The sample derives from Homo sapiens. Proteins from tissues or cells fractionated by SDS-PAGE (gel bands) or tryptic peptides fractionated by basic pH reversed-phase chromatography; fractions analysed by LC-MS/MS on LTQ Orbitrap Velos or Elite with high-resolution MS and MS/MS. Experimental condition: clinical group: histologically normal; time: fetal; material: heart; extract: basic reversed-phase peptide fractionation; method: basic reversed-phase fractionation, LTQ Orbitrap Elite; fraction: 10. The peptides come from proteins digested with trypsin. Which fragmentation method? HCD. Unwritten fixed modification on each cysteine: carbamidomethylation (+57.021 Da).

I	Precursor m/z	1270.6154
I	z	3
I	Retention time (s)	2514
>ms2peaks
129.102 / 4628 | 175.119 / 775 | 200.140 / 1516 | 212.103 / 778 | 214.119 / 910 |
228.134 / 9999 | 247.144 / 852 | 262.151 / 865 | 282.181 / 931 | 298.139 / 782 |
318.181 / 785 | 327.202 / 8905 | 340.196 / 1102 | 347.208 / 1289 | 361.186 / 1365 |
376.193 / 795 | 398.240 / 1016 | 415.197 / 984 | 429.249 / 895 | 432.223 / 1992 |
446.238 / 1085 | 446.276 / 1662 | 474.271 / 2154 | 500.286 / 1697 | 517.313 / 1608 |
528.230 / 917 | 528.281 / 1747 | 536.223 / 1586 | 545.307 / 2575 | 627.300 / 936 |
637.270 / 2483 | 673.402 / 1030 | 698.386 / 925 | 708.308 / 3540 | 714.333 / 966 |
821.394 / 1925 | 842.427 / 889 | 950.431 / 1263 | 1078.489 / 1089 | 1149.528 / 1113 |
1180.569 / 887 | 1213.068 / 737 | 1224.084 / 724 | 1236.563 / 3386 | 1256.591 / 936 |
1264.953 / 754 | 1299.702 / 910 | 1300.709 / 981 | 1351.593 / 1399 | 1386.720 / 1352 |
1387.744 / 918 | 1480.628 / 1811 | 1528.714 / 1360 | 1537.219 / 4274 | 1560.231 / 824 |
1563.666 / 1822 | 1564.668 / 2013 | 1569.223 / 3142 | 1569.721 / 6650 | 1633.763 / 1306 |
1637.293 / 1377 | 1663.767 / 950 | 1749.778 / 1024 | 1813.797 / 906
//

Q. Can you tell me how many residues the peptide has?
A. 35 residues.

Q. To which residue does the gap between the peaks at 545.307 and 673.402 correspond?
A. The residue matching the gap of 128.095 is lysine (K), residue mass 128.095.

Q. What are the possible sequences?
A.
1. LNVFAKPEATEVSPNKGTLSVM[+15.9949]EDSAQEIATCNSR - 0.99

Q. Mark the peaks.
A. 175.119: y1; 262.151: y2; 376.193: y3; 536.223: y4; 637.270: y5; 708.308: y6; 821.394: y7; 950.431: y8; 1078.489: y9; 1149.528: y10; 1236.563: y11; 1351.593: y12; 1480.628: y13; 1569.223: y29²⁺; 228.134: b2; 327.202: b3; 474.271: b4; 545.307: b5; 673.402: b6; 1299.702: b12; 1386.720: b13; 1563.666: y14-CH4SO; 1749.778: y16-CH4SO; 1537.219: y29-CH4SO²⁺; 528.281: b5-NH3; 200.140: a2; 446.276: a4; 517.313: a5; 212.103: PN internal; 214.119: NV internal; 247.144: VF internal; 298.139: PEA internal; 318.181: VFA internal; 340.196: PNK internal; 347.208: FAK internal; 361.186: NVF internal; 432.223: NVFA internal; 528.230: PEATE internal; 627.300: PEATEV internal; 1300.709: b12 M+1; 1564.668: y14-CH4SO M+1; 1569.721: y29²⁺ M+1

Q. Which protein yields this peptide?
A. Basal cell adhesion molecule (BCAM, P50895), residues 141 to 175.

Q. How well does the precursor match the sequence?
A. Theoretical m/z 1270.6155; mass error -0.1 ppm.

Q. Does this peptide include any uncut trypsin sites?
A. 1: after K16.

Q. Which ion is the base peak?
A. Ion: b2. m/z: 228.134. Corresponds to the first 2 residues (LN), charge 1+.